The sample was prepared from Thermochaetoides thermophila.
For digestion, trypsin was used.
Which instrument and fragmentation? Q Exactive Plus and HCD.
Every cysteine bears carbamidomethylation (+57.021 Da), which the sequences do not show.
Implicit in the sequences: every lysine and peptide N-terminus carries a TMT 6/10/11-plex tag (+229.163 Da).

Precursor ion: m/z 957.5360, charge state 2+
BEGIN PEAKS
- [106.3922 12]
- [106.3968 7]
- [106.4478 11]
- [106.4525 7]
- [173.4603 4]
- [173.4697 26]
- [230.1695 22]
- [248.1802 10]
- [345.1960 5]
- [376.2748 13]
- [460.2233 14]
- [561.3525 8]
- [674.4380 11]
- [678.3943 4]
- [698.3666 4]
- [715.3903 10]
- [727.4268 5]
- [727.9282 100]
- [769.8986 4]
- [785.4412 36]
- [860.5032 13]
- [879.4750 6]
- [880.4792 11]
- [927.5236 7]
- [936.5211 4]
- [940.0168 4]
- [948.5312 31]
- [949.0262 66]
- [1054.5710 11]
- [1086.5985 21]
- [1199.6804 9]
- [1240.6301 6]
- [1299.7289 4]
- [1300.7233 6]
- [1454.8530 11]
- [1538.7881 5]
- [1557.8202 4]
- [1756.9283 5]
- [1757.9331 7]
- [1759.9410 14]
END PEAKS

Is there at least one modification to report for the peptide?
No modification to report.

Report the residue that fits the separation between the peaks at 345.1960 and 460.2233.
The interval measures 115.0273 and matches aspartate (D), residue mass 115.0269.

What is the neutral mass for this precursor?
It is 1913.057 Da, since (m/z − 1.00728) × 2 gives that value.

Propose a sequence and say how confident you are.
DDVRLPEGELGQK
Estimated probability: 99%

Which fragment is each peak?
727.93: y11²⁺
949.03: precursor-NH3²⁺
785.44: y12²⁺
948.53: precursor-H2O²⁺
230.17: whole tag
1086.60: y8
460.22: b2
376.27: y1
860.50: y6
1054.57: b7
1454.85: y11
674.44: y4
715.39: b4
1199.68: y9
561.35: y3
1240.63: b9
1538.79: b12
345.20: b1
678.39: y10²⁺
769.90: b12²⁺
698.37: b4-NH3